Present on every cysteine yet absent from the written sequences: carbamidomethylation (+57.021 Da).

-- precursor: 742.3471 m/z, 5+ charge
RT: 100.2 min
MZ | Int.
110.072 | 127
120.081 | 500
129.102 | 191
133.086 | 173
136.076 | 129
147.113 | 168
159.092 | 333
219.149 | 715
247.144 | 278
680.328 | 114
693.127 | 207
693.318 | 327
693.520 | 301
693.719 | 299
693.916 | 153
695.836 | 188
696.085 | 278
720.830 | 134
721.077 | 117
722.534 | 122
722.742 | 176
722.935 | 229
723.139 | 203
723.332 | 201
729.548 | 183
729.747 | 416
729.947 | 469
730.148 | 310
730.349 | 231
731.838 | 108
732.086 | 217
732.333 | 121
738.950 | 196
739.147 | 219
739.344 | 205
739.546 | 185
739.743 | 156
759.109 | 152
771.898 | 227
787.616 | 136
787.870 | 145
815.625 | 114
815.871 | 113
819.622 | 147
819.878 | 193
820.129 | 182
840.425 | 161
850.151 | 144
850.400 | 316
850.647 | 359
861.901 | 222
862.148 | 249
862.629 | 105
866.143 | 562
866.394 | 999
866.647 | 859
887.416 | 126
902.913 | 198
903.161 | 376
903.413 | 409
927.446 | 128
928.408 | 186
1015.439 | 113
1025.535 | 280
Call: VFWENHDPTQGM(ox)RQGNDHGTQYRSAIYPTSAK
Match probability: 60%
Close rivals: none
Measured neutral mass: 3706.699 Da
Ion assignments:
m/z 110.072: imm. H
m/z 120.081: imm. F
m/z 129.102: y1-H2O
m/z 136.076: imm. Y
m/z 147.113: y1
m/z 159.092: imm. W
m/z 219.149: a2
m/z 247.144: b2
m/z 722.534: y31^5
m/z 729.548: precursor-CH4SO^5
m/z 729.747: precursor-CH4SO^5 iso1
m/z 729.947: precursor-CH4SO^5 iso2
m/z 730.148: precursor-CH4SO^5 iso3
m/z 771.898: y14^2
m/z 840.425: y15^2
m/z 927.446: y25^3

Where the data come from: Species sampled: Homo sapiens. Experimental condition: method: Q Exactive, LC-MS/MS. Digestion enzyme: trypsin. Ions fragmented via HCD.